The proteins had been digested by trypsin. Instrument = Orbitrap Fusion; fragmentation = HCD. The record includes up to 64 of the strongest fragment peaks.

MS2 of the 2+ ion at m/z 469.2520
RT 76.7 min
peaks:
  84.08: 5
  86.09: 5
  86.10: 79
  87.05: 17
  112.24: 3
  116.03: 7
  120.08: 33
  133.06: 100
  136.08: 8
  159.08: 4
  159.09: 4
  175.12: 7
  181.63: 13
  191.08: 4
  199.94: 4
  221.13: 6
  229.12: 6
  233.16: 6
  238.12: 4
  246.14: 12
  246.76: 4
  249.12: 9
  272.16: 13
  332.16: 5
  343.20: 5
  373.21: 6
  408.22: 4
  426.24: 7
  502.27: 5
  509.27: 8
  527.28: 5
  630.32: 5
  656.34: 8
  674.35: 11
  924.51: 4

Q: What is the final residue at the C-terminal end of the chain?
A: Asparagine, N.

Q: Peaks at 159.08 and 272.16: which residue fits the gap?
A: A gap of 113.08 fits leucine or isoleucine (L/I), residue mass 113.08.

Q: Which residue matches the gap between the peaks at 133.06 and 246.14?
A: The distance between the peaks is 113.08, which fits the residue mass of leucine or isoleucine (L/I), 113.08.

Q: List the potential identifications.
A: TGIATTFIN
Confidence: 99%

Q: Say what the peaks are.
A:
86.10  Imm-L/I
87.05  Imm-N
116.03  y1-NH3
120.08  Imm-F
133.06  y1
159.08  b2
221.13  int TF-CO
229.12  y2-NH3
246.14  y2
249.12  int TF
272.16  b3
343.20  b4
426.24  b5-H2O
527.28  b6-H2O
674.35  b7-H2O

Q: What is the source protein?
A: Putative DEAD-box ATP-dependent RNA helicase 43 (RH43, Q9SZB4), residues 445 to 453 (not unique: other genes encoding it, 8).

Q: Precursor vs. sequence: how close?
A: Since the calculated m/z is 469.2531, the error works out to -2.3 ppm.

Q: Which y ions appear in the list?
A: y1 and y2.